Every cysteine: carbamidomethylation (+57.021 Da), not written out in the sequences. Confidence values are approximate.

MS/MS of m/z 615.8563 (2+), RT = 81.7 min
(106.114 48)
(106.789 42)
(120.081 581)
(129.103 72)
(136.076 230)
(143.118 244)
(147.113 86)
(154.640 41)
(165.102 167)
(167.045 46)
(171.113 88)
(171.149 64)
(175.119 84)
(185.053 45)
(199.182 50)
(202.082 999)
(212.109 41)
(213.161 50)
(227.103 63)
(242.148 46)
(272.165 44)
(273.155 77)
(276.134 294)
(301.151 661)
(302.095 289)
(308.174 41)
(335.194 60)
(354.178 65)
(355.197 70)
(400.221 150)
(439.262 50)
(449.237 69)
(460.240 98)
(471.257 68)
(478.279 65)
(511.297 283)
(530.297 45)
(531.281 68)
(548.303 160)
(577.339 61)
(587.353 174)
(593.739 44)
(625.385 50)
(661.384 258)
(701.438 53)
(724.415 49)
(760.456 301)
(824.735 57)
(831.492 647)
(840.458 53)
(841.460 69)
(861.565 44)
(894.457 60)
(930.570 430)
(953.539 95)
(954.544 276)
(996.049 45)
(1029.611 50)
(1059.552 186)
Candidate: SNVVAVIVNSTK (prob. 0.99)
Chemical formula: C53H95N15O18 | Error: +0.1 ppm | Bond coverage: 9 of 11 | Organism: Liquorilactobacillus hordei
What each peak is: 129.103 = y1-H2O | 143.118 = int(VA-CO) | 147.113 = y1 | 171.113 = int(VA) | 185.053 = b2-NH3 | 202.082 = b2 | 213.161 = int(VI) | 273.155 = a3 | 301.151 = b3 | 335.194 = y3 | 400.221 = b4 | 449.237 = y4 | 471.257 = b5 | 530.297 = y5-H2O | 531.281 = y5-NH3 | 548.303 = y5 | 661.384 = y6 | 760.456 = y7 | 831.492 = y8 | 930.570 = y9

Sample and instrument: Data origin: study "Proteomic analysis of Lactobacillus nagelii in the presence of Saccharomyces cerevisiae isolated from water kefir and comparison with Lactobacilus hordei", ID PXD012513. Label-free proteomics of water kefir lactic acid bacteria (Lactobacillus nagelii and Lactobacillus hordei) grown alone or in co-culture with Saccharomyces cerevisiae, to predict metabolic exchange between bacteria and yeast. Cultures were grown in water kefir medium for 10 h in triplicate; this dataset holds a single-culture L. hordei run. Sample conditions: organism: Liquorilactobacillus hordei; strain: TMW 1.1822; material: whole culture cells; treatment: none (single culture); time: 10 hour; medium: water kefir medium. The peptides result from digestion with trypsin. Acquired on Q Exactive HF with HCD.